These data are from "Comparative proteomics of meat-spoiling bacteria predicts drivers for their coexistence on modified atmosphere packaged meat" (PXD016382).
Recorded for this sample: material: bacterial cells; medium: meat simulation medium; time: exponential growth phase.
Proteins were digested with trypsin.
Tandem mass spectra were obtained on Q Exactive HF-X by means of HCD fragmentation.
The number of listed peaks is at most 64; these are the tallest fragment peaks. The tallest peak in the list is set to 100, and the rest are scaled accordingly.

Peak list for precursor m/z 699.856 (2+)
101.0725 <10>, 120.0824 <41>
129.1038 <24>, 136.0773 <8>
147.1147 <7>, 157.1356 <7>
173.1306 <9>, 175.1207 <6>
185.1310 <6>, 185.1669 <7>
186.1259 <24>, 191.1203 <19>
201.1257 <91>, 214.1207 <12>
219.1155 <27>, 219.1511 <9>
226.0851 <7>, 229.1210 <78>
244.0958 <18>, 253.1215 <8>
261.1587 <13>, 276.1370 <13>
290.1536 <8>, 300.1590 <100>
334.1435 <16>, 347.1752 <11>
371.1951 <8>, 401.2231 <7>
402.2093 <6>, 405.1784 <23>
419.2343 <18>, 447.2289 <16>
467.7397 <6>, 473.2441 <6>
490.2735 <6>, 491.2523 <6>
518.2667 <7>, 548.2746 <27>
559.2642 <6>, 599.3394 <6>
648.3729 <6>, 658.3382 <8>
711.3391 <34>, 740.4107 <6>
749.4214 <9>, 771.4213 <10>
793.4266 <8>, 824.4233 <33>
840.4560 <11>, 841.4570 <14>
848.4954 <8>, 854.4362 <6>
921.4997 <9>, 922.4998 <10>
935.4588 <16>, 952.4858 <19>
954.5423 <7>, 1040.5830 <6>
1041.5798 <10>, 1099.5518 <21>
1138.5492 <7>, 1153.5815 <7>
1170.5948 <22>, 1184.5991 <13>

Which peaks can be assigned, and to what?
Q immonium	101.0725
F immonium	120.0824
y1-H2O	129.1038
Y immonium	136.0773
y1	147.1147
int. IA-CO	157.1356
int. IA	185.1310
int. AF-CO	191.1203
a2	201.1257
int. AF	219.1155
int. EN-H2O	226.0851
b2	229.1210
int. EN	244.0958
y2	261.1587
int. FQ	276.1370
b3	300.1590
int. AFQ	347.1752
a4	419.2343
b4	447.2289
y8-H2O 2+	467.7397
y4-H2O	473.2441
y4	491.2523
y5	548.2746
y6	711.3391
y7	824.4233
y8-NH3	935.4588
y8	952.4858
y9	1099.5518
b10	1138.5492
y10	1170.5948

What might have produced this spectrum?
  DIAFQLYGTENK [99%]

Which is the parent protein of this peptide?
Phosphate acyltransferase (plsX, A0AB35FZZ6, Leuconostoc gelidum), residues 30 to 41 (other genes whose proteins hold it: 1).

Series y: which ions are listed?
y1, y2, y4, y5, y6, y7, y8, y9 and y10.